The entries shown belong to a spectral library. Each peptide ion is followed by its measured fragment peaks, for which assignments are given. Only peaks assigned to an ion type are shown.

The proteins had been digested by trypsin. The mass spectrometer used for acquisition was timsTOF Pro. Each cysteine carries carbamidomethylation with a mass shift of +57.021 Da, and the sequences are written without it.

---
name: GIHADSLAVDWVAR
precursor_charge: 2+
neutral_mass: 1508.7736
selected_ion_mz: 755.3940
MZ: [290.160, 308.170, 324.129, 345.224, 379.207, 401.179, 494.233, 531.301, 553.270, 563.255, 581.265, 646.327, 661.332, 670.338, 676.342, 694.352, 745.394, 765.384, 816.434, 864.451, 929.518, 979.484, 1016.549, 1113.557, 1131.572, 1202.611, 1339.668, 1452.763, 1509.773]
intensity: [7, 27, 2, 3, 15, 6, 11, 48, 3, 6, 10, 21, 11, 94, 12, 12, 18, 16, 38, 6, 31, 5, 44, 3, 60, 70, 5, 9, 100]
label: ["b(3)-H2O", "b(3)", "int HAD", "y(3)", "b(4)", "int VDW", "b(5)", "y(4)", "a(6)", "b(6)-H2O", "b(6)", "y(5)", "y(12)-H2O^2", "y(12)^2", "b(7)-H2O", "b(7)", "y(6)", "b(8)", "y(7)", "b(9)", "y(8)", "b(10)", "y(9)", "y(10)-H2O", "y(10)", "y(11)", "y(12)", "y(13)", "precursor"]
Posterior probability: 99%

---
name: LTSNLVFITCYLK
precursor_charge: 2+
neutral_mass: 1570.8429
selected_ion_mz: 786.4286
MZ: [260.197, 398.198, 399.189, 416.209, 501.303, 511.284, 529.293, 538.230, 583.288, 684.332, 775.425, 797.419, 944.485, 1043.553, 1156.637]
intensity: [8, 12, 5, 12, 11, 7, 45, 5, 13, 58, 17, 24, 100, 42, 9]
label: ["y(2)", "b(4)-H2O", "b(4)-NH3", "b(4)", "a(5)", "b(5)-H2O", "b(5)", "int ITCY", "y(4)", "y(5)", "b(7)", "y(6)", "y(7)", "y(8)", "y(9)"]
Posterior probability: 99%